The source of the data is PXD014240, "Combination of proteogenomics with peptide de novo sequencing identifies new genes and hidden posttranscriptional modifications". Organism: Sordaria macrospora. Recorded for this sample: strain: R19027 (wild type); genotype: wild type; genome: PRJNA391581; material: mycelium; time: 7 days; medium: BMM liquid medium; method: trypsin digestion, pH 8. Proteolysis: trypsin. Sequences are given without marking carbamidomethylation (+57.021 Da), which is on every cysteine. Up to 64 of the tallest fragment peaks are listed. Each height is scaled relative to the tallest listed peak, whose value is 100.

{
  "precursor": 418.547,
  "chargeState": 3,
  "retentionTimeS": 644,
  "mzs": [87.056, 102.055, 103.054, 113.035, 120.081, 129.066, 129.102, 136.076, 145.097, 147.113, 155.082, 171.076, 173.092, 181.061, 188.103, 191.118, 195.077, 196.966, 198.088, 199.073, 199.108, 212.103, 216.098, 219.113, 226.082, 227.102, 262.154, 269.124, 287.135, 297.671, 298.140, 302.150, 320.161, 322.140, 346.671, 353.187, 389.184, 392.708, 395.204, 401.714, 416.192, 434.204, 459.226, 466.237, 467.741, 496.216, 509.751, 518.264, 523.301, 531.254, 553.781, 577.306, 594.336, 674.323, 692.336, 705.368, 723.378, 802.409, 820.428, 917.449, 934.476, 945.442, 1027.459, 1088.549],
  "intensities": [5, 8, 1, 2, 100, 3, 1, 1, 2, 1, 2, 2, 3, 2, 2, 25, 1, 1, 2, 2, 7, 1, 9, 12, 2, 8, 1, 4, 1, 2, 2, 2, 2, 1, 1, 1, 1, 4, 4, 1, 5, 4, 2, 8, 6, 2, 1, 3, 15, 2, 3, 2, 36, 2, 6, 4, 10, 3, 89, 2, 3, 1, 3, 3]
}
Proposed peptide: FATNPEAGYRK
How sure: confident
Molecular formula: C56H84N16O17 | Intensity explained: 89% | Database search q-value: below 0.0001 | Source protein: Importin N-terminal domain-containing protein (SMACR_03371, A0A8S8ZXC8) | Position in protein: 351-361
Identified fragments:
m/z 87.056: imm N
m/z 102.055: imm E
m/z 120.081: imm F
m/z 129.066: internal-AG
m/z 129.102: y1-H2O
m/z 136.076: imm Y
m/z 145.097: internal-AT-CO
m/z 147.113: y1
m/z 155.082: internal-AT-H2O
m/z 173.092: internal-AT
m/z 188.103: internal-TN-CO
m/z 191.118: a2
m/z 198.088: internal-TN-H2O
m/z 199.108: internal-PE-CO
m/z 212.103: internal-NP
m/z 216.098: internal-TN
m/z 219.113: b2
m/z 227.102: internal-PE
m/z 262.154: y4^2
m/z 269.124: internal-ATN-H2O
m/z 287.135: internal-ATN
m/z 297.671: y5^2
m/z 298.140: internal-PEA
m/z 302.150: b3-H2O
m/z 320.161: b3
m/z 353.187: y6-H2O^2
m/z 401.714: y7-H2O^2
m/z 416.192: b4-H2O
m/z 434.204: b4
m/z 459.226: y8-NH3^2
m/z 467.741: y8^2
m/z 509.751: y9-NH3^2
m/z 518.264: y9^2
m/z 523.301: y4
m/z 531.254: b5
m/z 553.781: y10^2
m/z 577.306: y5-NH3
m/z 594.336: y5
m/z 674.323: internal-PEAGYR
m/z 705.368: y6-H2O
m/z 723.378: y6
m/z 820.428: y7
m/z 917.449: y8-NH3
m/z 934.476: y8
m/z 1088.549: y10-H2O